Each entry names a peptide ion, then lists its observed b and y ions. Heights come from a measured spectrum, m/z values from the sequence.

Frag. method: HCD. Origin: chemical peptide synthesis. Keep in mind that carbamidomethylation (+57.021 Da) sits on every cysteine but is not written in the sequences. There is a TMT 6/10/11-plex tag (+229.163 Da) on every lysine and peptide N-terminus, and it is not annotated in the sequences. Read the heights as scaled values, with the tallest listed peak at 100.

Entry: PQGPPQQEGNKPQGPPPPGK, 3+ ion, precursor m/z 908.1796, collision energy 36
<mz>314.205</mz><i>11</i> <y4^2>
<mz>362.731</mz><i>8</i> <y5^2>
<mz>376.276</mz><i>23</i> <y1>
<mz>411.258</mz><i>12</i> <y6^2>
<mz>433.297</mz><i>4</i> <y2>
<mz>455.282</mz><i>51</i> <b2>
<mz>512.303</mz><i>55</i> <b3>
<mz>530.350</mz><i>40</i> <y3>
<mz>552.324</mz><i>13</i> <y9^2>
<mz>609.356</mz><i>5</i> <b4>
<mz>627.403</mz><i>100</i> <y4>
<mz>724.456</mz><i>92</i> <y5>
<mz>730.953</mz><i>7</i> <y10^2>
<mz>787.975</mz><i>9</i> <y11^2>
<mz>810.449</mz><i>91</i> <b11^2>
<mz>816.485</mz><i>21</i> <y12^2>
<mz>821.508</mz><i>64</i> <y6>
<mz>834.467</mz><i>15</i> <b6>
<mz>858.975</mz><i>7</i> <b12^2>
<mz>878.530</mz><i>54</i> <y7>
<mz>881.007</mz><i>7</i> <y13^2>
<mz>923.005</mz><i>33</i> <b13^2>
<mz>951.515</mz><i>73</i> <b14^2>
<mz>962.526</mz><i>13</i> <b7>
<mz>1000.042</mz><i>13</i> <b15^2>
<mz>1006.588</mz><i>8</i> <y8>
<mz>1048.568</mz><i>6</i> <b16^2>
<mz>1057.592</mz><i>6</i> <y16^2>
<mz>1091.568</mz><i>22</i> <b8>
<mz>1103.641</mz><i>73</i> <y9>
<mz>1106.118</mz><i>18</i> <y17^2>
<mz>1134.629</mz><i>19</i> <y18^2>
<mz>1148.590</mz><i>5</i> <b9>
<mz>1262.633</mz><i>25</i> <b10>
<mz>1619.891</mz><i>8</i> <b11>

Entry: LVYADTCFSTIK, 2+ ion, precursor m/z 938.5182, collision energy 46
<mz>343.254</mz><i>100</i> <b1>
<mz>376.276</mz><i>29</i> <y1>
<mz>442.323</mz><i>50</i> <b2>
<mz>489.360</mz><i>8</i> <y2>
<mz>590.407</mz><i>4</i> <y3>
<mz>605.386</mz><i>21</i> <b3>
<mz>676.423</mz><i>8</i> <b4>
<mz>677.440</mz><i>8</i> <y4>
<mz>791.450</mz><i>24</i> <b5>
<mz>824.508</mz><i>2</i> <y5>
<mz>892.498</mz><i>4</i> <b6>
<mz>984.539</mz><i>1</i> <y6>
<mz>1052.528</mz><i>3</i> <b7>

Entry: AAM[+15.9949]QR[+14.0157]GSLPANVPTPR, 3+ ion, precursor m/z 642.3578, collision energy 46
<mz>175.119</mz><i>52</i> <y1>
<mz>272.172</mz><i>51</i> <y2>
<mz>301.207</mz><i>73</i> <b1>
<mz>372.244</mz><i>84</i> <b2>
<mz>426.240</mz><i>24</i> <y8^2>
<mz>437.742</mz><i>4</i> <b6^2>
<mz>470.272</mz><i>66</i> <y4>
<mz>481.258</mz><i>4</i> <b7^2>
<mz>519.280</mz><i>16</i> <b3>
<mz>537.800</mz><i>20</i> <b8^2>
<mz>569.341</mz><i>22</i> <y5>
<mz>586.326</mz><i>6</i> <b9^2>
<mz>621.845</mz><i>14</i> <b10^2>
<mz>639.867</mz><i>100</i> <y12^2>
<mz>678.866</mz><i>18</i> <b11^2>
<mz>683.383</mz><i>20</i> <y6>
<mz>703.897</mz><i>22</i> <y13^2>
<mz>754.421</mz><i>24</i> <y7>
<mz>851.473</mz><i>85</i> <y8>
<mz>964.557</mz><i>20</i> <y9>
<mz>1051.589</mz><i>11</i> <y10>
<mz>1108.611</mz><i>36</i> <y11>
<mz>1278.728</mz><i>7</i> <y12>

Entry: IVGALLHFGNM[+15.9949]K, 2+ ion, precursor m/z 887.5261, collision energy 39
<mz>343.254</mz><i>100</i> <b1>
<mz>376.276</mz><i>43</i> <y1>
<mz>442.323</mz><i>47</i> <b2>
<mz>467.308</mz><i>5</i> <b7^2>
<mz>489.755</mz><i>3</i> <y6^2>
<mz>499.344</mz><i>40</i> <b3>
<mz>523.311</mz><i>4</i> <y2>
<mz>570.381</mz><i>90</i> <b4>
<mz>626.374</mz><i>3</i> <b10^2>
<mz>637.354</mz><i>3</i> <y3>
<mz>683.465</mz><i>92</i> <b5>
<mz>694.376</mz><i>12</i> <y4>
<mz>716.403</mz><i>3</i> <y11^2>
<mz>796.549</mz><i>70</i> <b6>
<mz>841.444</mz><i>15</i> <y5>
<mz>933.608</mz><i>28</i> <b7>
<mz>978.503</mz><i>8</i> <y6>
<mz>1080.677</mz><i>10</i> <b8>
<mz>1137.698</mz><i>4</i> <b9>
<mz>1251.741</mz><i>6</i> <b10>
<mz>1332.730</mz><i>2</i> <y10>

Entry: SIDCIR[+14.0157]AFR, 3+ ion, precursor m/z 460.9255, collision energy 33
<mz>175.119</mz><i>23</i> <y1>
<mz>282.174</mz><i>3</i> <y4^2>
<mz>317.202</mz><i>5</i> <b1>
<mz>322.187</mz><i>5</i> <y2>
<mz>338.716</mz><i>6</i> <y5^2>
<mz>393.224</mz><i>26</i> <y3>
<mz>418.732</mz><i>100</i> <y6^2>
<mz>430.286</mz><i>12</i> <b2>
<mz>476.245</mz><i>6</i> <y7^2>
<mz>494.776</mz><i>6</i> <b6^2>
<mz>530.295</mz><i>13</i> <b7^2>
<mz>532.787</mz><i>8</i> <y8^2>
<mz>545.313</mz><i>64</i> <b3>
<mz>603.829</mz><i>17</i> <b8^2>
<mz>705.344</mz><i>22</i> <b4>
<mz>818.428</mz><i>4</i> <b5>

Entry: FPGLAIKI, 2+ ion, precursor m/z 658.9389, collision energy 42
<mz>377.239</mz><i>100</i> <b1>
<mz>470.823</mz><i>1</i> <y7^2>
<mz>474.291</mz><i>3</i> <b2>
<mz>489.360</mz><i>54</i> <y2>
<mz>531.313</mz><i>10</i> <b3>
<mz>593.392</mz><i>3</i> <b7^2>
<mz>602.444</mz><i>19</i> <y3>
<mz>644.397</mz><i>14</i> <b4>
<mz>673.481</mz><i>20</i> <y4>
<mz>715.434</mz><i>17</i> <b5>
<mz>786.565</mz><i>5</i> <y5>
<mz>828.518</mz><i>10</i> <b6>
<mz>843.586</mz><i>8</i> <y6>
<mz>940.639</mz><i>43</i> <y7>